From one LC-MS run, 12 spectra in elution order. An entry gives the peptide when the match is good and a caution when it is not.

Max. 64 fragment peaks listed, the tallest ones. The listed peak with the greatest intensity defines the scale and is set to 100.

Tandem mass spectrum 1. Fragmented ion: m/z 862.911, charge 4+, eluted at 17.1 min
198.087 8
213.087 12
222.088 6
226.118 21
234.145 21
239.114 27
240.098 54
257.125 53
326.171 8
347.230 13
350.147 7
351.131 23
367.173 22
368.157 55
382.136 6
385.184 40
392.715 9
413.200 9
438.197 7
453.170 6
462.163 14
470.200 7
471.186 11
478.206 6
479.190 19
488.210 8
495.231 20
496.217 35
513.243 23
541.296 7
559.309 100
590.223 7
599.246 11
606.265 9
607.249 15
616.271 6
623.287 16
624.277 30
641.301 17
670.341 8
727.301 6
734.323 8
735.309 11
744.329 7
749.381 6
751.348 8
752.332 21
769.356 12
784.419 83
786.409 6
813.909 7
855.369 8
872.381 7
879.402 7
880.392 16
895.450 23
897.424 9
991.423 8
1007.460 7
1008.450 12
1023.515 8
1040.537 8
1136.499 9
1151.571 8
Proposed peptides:
1) GSASNAQQQQQQQQQQQQQQQQQPQPDLSK - 0.90
Ions assigned:
  234.145 y_2+
  347.230 y_3+
  559.309 y_5+
  784.419 y_7+
  392.715 y_7++
  1040.537 y_9+
  488.210 b_6+
  616.271 b_7+
  744.329 b_8+
  872.381 b_9+
  541.296 y_5-H2O+
  670.341 y_6-NH3+
  895.450 y_8-NH3+
  1023.515 y_9-NH3+
  1151.571 y_10-NH3+
  198.087 b_3-H2O+
  470.200 b_6-H2O+
  471.186 b_6-NH3+
  599.246 b_7-NH3+
  727.301 b_8-NH3+
  855.369 b_9-NH3+
  326.171 internal PDL
  385.184 internal QQQ
  413.200 internal PDLS
  438.197 internal PQPD
  513.243 internal QQQQ

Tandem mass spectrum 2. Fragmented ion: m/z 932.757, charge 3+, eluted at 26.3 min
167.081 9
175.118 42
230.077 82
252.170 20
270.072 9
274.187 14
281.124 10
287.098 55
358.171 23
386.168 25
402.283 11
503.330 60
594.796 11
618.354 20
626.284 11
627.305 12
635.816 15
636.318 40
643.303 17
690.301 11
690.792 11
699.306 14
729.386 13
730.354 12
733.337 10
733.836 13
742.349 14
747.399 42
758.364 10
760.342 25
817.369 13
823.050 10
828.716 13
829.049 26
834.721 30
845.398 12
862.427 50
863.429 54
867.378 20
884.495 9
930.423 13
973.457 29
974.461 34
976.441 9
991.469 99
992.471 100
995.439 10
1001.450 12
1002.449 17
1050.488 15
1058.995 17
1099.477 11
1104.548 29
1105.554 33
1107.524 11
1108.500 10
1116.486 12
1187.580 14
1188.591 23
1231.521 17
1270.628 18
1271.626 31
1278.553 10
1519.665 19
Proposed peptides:
1) KSTGQLNVNPGT[Phospho]PGSGGGGGGSGNTTTAER - 0.45
2) KS[Phospho]TGQLNVNPGTPGSGGGGGGSGNTTTAER - 0.10
The doubt is over which residue is modified.
Ions assigned for the first candidate:
  175.118 y_1+
  1050.488 y_11+
  1107.524 y_12+
  1278.553 y_15+
  1519.665 y_18+
  760.342 y_18++
  729.386 b_7+
  845.398 b_18++
  358.171 y_3-NH3+
  976.441 y_10-NH3+
  1231.521 y_27-H2O++

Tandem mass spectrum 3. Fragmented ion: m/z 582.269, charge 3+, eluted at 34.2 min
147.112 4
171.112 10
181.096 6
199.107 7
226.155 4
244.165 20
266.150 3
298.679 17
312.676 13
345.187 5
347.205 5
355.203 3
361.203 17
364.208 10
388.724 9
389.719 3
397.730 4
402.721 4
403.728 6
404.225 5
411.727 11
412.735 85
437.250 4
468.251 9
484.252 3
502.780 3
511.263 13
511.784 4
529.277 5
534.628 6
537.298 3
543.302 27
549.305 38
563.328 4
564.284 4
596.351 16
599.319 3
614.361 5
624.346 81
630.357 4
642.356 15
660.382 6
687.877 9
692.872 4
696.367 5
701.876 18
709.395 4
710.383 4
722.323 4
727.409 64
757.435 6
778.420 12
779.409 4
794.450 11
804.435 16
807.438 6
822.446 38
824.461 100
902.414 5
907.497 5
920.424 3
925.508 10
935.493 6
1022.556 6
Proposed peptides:
1) S[Phospho]PS[Phospho]PAPPPPPPPPPPR - 0.55
Ions assigned:
  563.328 y_5+
  660.382 y_6+
  757.435 y_7+

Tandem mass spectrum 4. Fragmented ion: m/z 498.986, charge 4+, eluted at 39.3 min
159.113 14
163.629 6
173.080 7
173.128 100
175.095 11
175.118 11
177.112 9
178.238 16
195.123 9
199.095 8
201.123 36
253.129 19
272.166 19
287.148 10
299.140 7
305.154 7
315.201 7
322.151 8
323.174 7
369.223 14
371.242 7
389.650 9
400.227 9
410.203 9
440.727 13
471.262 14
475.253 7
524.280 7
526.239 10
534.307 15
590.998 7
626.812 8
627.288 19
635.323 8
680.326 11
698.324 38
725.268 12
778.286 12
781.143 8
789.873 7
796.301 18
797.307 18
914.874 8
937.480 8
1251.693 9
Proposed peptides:
1) ISVYYNEAS[Phospho]SHKYVPR - 0.50
2) ISVYYNEASS[Phospho]HKYVPR - 0.35
The doubt is over which residue is modified.
Ions assigned for the first candidate:
  175.118 y_1+
  371.242 y_3+
  534.307 y_4+
  400.227 y_6++
  627.288 y_10++
  201.123 b_2+
  635.323 y_11-H3PO4++
  173.128 a_2+

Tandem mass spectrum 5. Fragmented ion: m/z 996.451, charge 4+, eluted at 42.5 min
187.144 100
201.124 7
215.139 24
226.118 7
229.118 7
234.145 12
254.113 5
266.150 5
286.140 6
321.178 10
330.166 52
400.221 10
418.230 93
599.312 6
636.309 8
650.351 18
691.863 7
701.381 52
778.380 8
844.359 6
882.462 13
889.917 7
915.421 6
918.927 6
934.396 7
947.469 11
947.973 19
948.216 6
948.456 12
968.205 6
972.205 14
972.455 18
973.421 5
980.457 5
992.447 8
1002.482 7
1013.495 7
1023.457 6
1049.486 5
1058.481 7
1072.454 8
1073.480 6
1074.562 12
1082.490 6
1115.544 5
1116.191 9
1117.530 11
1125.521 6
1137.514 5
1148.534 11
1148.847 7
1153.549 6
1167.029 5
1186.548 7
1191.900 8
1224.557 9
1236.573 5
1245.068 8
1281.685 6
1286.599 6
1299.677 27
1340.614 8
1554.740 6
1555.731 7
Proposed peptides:
1) TIDLGAAAHYTGDKAS[Phospho]PDQNASTHT[Phospho]PQSSAKPSVPSSK - 0.45
2) TIDLGAAAHYTGDKASPDQNAS[Phospho]THT[Phospho]PQSSAKPSVPSSK - 0.10
3) TIDLGAAAHYTGDKAS[Phospho]PDQNAS[Phospho]THTPQSSAKPSVPSSK - 0.10
4) TIDLGAAAHYTGDKASPDQNAST[Phospho]HT[Phospho]PQSSAKPSVPSSK - 0.05
The doubt is over which residue is modified.
Ions assigned for the first candidate:
  234.145 y_2+
  321.178 y_3+
  418.230 y_4+
  701.381 y_7+
  1299.677 y_13+
  650.351 y_13++
  215.139 b_2+
  330.166 b_3+
  1013.495 b_10+
  1286.599 b_13+
  400.221 y_4-H2O+
  1281.685 y_13-H2O+
  691.863 y_14-H3PO4++
  1153.549 b_12-H2O+
  1554.740 b_16-H3PO4+
  187.144 a_2+
  201.124 internal ID-CO
  226.118 internal PQ
  229.118 internal ID
  286.140 internal DLG
  599.312 internal PQSSAK
  1555.731 b_16-H3PO4+ isotope

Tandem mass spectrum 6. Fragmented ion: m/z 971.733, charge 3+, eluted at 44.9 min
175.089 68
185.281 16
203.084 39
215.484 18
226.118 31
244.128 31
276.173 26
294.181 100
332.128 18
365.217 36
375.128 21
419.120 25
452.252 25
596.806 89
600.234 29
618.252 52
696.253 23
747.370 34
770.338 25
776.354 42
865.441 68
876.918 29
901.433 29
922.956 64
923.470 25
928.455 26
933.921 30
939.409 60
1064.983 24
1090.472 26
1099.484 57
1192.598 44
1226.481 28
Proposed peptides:
1) AMGDDKS[Phospho]FDDEESVDGNRPSSAASAFK - 0.90
Ions assigned:
  294.181 y_2+
  365.217 y_3+
  452.252 y_4+
  865.441 y_9+
  1192.598 y_12+
  596.806 y_12++
  747.370 y_15++
  933.921 y_18++
  1064.983 y_20++
  203.084 b_2+
  375.128 b_4+
  618.252 b_6+
  276.173 y_2-H2O+
  1099.484 y_21-H3PO4++
  600.234 b_6-H2O+
  175.089 a_2+
  244.128 internal DK
  419.120 internal MGDD

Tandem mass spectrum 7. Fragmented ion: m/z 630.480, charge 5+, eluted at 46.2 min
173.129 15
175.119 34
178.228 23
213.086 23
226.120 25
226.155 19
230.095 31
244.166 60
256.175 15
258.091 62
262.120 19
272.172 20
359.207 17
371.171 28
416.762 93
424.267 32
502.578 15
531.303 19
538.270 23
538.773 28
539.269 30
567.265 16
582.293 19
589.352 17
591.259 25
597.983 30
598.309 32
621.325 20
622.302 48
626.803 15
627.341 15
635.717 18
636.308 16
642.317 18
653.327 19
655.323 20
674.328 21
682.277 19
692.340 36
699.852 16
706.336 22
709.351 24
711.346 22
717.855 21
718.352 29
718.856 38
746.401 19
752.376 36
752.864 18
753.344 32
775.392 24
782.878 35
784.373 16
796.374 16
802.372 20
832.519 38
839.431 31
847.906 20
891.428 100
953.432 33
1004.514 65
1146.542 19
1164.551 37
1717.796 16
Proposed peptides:
1) RVS[Phospho]VC[Carbamidomethyl]AETFNPDEEEEDNDPRVVHPK - 0.90
Ions assigned:
  244.166 y_2+
  832.519 y_7+
  416.762 y_7++
  531.303 y_9++
  653.327 y_11++
  717.855 y_12++
  256.175 b_2+
  682.277 b_5+
  226.155 y_2-H2O+
  709.351 y_12-NH3++
  424.267 b_4-H3PO4+
  784.373 b_7-H3PO4+
  1146.542 b_10-H3PO4+
  622.302 b_11-H3PO4++
  718.352 y_12++ isotope
  718.856 y_12++ 2nd isotope

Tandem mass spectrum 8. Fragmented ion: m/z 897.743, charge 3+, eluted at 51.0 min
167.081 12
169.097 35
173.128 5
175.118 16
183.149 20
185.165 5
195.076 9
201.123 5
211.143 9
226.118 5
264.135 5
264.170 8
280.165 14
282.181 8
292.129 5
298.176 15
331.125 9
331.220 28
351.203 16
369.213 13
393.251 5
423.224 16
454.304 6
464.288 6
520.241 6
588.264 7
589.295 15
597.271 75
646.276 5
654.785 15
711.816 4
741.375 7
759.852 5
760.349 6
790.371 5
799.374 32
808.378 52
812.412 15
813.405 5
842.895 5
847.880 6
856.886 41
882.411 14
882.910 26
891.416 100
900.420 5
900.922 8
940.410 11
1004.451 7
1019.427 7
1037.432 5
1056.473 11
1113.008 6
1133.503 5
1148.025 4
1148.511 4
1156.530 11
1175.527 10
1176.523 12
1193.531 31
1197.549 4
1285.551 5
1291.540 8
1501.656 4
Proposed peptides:
1) APISLSQDPSPPLNGS[Phospho]TTSC[Carbamidomethyl]GPDRR picked at isotope +1 - 0.90
Ions assigned:
  175.118 y_1+
  331.220 y_2+
  760.349 y_6+
  169.097 b_2+
  282.181 b_3+
  369.213 b_4+
  812.412 b_8+
  1175.527 y_11-H3PO4+
  588.264 y_11-H3PO4++
  264.170 b_3-H2O+
  351.203 b_4-H2O+
  464.288 b_5-H2O+
  891.416 precursor-H2O+++
  280.165 internal PIS-H2O
  298.176 internal PIS
  331.125 internal SQD
  1176.523 y_11-H3PO4+ isotope

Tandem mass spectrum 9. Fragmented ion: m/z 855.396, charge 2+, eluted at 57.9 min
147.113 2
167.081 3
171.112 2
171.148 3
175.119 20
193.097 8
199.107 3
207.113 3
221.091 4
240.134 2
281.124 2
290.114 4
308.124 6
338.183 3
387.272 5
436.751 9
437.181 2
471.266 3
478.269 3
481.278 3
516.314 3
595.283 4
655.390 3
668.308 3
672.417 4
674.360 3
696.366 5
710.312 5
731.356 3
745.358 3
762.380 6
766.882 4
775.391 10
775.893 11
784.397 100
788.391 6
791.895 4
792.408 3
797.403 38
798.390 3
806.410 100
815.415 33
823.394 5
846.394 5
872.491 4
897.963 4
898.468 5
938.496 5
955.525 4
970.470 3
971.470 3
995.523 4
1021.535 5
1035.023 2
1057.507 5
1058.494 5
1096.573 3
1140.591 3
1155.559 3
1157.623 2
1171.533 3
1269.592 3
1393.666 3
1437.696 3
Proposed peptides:
1) GYSFTTT[Phospho]AEREIVR - 0.95
Ions assigned:
  175.119 y_1+
  387.272 y_3+
  516.314 y_4+
  672.417 y_5+
  872.491 y_7+
  436.751 y_7++
  745.358 y_12++
  221.091 b_2+
  308.124 b_3+
  655.390 y_5-NH3+
  955.525 y_8-H3PO4+
  478.269 y_8-H3PO4++
  1157.623 y_10-H3PO4+
  696.366 y_12-H3PO4++
  290.114 b_3-H2O+
  437.181 b_4-H2O+
  1437.696 b_13-H3PO4+
  193.097 a_2+
  806.410 precursor-H3PO4++
  846.394 precursor-H2O++

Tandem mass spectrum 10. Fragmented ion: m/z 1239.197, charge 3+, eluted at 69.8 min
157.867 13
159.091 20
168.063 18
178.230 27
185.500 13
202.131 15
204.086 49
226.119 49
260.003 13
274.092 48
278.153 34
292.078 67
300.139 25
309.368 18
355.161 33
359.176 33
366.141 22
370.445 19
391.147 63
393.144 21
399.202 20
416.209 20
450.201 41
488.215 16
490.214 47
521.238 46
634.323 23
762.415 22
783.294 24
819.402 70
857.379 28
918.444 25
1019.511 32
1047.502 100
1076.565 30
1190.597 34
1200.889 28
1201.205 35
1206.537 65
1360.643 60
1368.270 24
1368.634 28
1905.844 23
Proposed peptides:
1) REFITGDVEPTDAESAWHS[Phospho]ENEEEDKLAGDMK - 0.80
2) REFITGDVEPTDAES[Phospho]AWHSENEEEDKLAGDMK - 0.10
The doubt is over which residue is modified.
Ions assigned for the first candidate:
  278.153 y_2+
  450.201 y_4+
  521.238 y_5+
  634.323 y_6+
  762.415 y_7+
  819.402 b_7+
  1047.502 b_9+
  1360.643 b_12+
  857.379 y_15-H3PO4++
  1019.511 a_9+
  1206.537 precursor-H3PO4+++
  159.091 W immonium

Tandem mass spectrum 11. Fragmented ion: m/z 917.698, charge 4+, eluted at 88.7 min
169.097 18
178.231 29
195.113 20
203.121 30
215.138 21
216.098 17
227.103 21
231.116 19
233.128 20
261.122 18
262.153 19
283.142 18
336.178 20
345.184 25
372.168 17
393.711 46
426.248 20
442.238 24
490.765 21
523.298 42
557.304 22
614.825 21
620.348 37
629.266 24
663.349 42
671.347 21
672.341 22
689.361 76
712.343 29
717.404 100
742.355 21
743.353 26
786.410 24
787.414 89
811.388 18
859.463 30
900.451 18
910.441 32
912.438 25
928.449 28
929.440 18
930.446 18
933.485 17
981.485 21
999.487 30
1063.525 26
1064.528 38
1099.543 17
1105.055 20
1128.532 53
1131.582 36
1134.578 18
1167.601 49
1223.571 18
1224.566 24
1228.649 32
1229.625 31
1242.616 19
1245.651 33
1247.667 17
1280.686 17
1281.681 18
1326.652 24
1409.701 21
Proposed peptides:
1) GIPPPPQTAPPPPPAPYYFDSGPPPTFS[Phospho]PPPPPGR - 0.90
Ions assigned:
  426.248 y_4+
  523.298 y_5+
  262.153 y_5++
  620.348 y_6+
  717.404 y_7+
  712.343 y_13++
  859.463 b_9+
  1247.667 b_13+
  786.410 y_8-H3PO4+
  393.711 y_8-H3PO4++
  933.485 y_9-H3PO4+
  1131.582 y_11-H3PO4+
  1228.649 y_12-H3PO4+
  614.825 y_12-H3PO4++
  663.349 y_13-H3PO4++
  557.304 internal PPPPPA
Likely interfering peptide: AYHEQLSVAEITNAC[Carbamidomethyl]FEPANQMVK (3+), giving b_3+ 372.168, b_5+ 629.266, b_6+ 742.355, y_7+ 787.414, b_8+ 928.449, b_9+ 999.487, y_9+ 1063.525, b_10+ 1128.532

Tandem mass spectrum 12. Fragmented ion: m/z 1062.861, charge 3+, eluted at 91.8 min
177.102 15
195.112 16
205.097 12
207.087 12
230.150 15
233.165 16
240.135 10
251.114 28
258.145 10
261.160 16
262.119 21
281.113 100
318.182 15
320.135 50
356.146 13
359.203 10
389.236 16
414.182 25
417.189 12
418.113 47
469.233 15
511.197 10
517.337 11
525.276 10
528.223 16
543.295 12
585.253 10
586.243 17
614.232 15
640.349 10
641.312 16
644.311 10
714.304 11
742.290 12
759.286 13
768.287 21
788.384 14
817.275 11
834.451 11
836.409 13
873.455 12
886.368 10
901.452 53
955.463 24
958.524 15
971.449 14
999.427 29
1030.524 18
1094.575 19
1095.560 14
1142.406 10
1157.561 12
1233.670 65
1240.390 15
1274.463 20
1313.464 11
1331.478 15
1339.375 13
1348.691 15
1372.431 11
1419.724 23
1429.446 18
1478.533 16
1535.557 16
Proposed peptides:
1) [Acetyl]-AHS[Phospho]PVQSGLPGMQNLKADPEELFTKLEK - 0.90
Ions assigned:
  389.236 y_3+
  517.337 y_4+
  1233.670 y_10+
  1348.691 y_11+
  1419.724 y_12+
  1094.575 y_19++
  251.114 b_2+
  418.113 b_3+
  614.232 b_5+
  742.290 b_6+
  999.427 b_9+
  258.145 y_2-H2O+
  320.135 b_3-H3PO4+
  417.189 b_4-H3PO4+
  644.311 b_6-H3PO4+
  788.384 b_8-H3PO4+
  901.452 b_9-H3PO4+
  356.146 internal PEE
  414.182 internal PGMQ
  528.223 internal PGMQN

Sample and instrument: Derived from Mus musculus. Sample details: strain: C57; material: sensorimotor cortex homogenate; treatment: alpha-synuclein preformed fibrils; time: 3 months post-injection; extract: phosphopeptide enrichment (PolyMAC). Digestion of the proteins employed trypsin. Fragment spectra were generated by HCD and measured on Orbitrap Fusion Lumos.